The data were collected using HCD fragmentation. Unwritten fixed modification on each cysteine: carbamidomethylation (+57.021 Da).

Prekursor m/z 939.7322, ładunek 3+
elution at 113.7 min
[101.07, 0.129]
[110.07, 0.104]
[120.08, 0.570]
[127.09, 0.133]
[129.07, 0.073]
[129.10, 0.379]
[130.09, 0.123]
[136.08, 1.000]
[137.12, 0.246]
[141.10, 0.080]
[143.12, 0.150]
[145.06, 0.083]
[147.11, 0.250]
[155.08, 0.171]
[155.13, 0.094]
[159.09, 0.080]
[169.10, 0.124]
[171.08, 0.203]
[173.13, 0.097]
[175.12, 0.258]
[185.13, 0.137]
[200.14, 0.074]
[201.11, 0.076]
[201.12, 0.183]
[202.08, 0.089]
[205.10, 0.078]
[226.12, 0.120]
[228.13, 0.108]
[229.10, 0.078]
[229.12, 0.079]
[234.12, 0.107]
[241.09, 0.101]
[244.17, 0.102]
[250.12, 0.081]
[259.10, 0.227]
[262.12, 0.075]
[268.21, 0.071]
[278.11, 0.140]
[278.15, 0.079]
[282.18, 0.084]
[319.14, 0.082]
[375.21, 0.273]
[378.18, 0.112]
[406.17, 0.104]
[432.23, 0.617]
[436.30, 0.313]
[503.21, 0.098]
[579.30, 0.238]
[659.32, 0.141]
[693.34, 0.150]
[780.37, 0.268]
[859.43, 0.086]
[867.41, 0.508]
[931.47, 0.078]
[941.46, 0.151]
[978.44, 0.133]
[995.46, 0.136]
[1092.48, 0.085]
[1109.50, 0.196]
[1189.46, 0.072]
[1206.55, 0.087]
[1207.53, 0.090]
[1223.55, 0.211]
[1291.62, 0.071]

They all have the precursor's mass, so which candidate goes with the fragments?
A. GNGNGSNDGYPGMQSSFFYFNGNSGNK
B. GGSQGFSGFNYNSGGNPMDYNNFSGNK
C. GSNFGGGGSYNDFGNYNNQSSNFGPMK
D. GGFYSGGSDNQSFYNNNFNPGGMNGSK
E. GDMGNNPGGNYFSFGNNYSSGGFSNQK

Chosen: C (GSNFGGGGSYNDFGNYNNQSSNFGPMK). b and y ion matches: 2 for A, 3 for B, 14 for C, 2 for D and 1 for E.

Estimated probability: 0.99
Ions assigned: 136.08 immonium Y, 432.23 y4, 120.08 immonium F, 867.41 y8, 129.10 y1-H2O, 375.21 y3, 780.37 y7, 147.11 y1, 579.30 y5, 259.10 b3, 1223.55 y11, 1109.50 y10, 155.08 internal GP, 693.34 y6, 278.11 internal YN, 995.46 y9, 127.09 internal GP-CO, 978.44 y9-NH3, 101.07 immonium Q, 130.09 y1-NH3, 378.18 a4, 234.12 internal NF-CO, 406.17 b4, 241.09 b3-H2O, 202.08 internal SN, 145.06 b2, 319.14 internal NFG, 250.12 internal YN-CO, 278.15 y2, 205.10 internal FG, 262.12 internal NF